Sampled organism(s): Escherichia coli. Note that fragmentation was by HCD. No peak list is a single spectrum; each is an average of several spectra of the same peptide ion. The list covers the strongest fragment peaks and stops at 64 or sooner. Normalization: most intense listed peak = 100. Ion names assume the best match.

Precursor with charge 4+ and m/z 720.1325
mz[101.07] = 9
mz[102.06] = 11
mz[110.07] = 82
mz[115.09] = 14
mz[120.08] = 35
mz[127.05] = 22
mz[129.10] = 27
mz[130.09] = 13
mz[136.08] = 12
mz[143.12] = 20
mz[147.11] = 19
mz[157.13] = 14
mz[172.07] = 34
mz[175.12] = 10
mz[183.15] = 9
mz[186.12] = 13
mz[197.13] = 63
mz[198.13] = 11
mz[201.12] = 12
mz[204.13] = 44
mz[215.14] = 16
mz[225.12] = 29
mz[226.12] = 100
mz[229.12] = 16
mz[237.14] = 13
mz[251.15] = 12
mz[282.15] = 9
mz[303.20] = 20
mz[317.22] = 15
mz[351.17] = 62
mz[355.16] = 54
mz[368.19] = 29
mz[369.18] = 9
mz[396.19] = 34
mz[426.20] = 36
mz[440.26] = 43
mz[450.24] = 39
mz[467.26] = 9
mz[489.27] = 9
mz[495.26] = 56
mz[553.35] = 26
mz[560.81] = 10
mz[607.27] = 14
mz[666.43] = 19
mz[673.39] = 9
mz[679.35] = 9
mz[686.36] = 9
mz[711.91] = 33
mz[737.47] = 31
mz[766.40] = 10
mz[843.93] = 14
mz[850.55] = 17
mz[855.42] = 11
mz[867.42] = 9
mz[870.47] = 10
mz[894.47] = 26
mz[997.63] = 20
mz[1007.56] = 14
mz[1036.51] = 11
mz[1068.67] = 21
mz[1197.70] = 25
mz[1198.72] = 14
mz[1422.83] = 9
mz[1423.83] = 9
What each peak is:
  110.07 immonium H
  204.13 y2
  129.10 y1-18
  894.47 y10
  143.12 a2
  147.11 y1
  317.22 y3
  843.93 b17^2+
  1007.56 y11
  130.09 y1-17
  186.12 y2-18
  1036.51 b11
  766.40 y8
  560.81 y12^2+
  679.35 b14^2+
Plausible peptides: {"GLLAHSDGDVALHALTDALLGAAALGDIGK with a sodium ion in place of a proton (+21.982 Da) (unlocalised)": "90%"}
Protein match: 2-C-methyl-D-erythritol 2,4-cyclodiphosphate synthase (ispF, P62617); Position in protein: 30-59; Species: Escherichia coli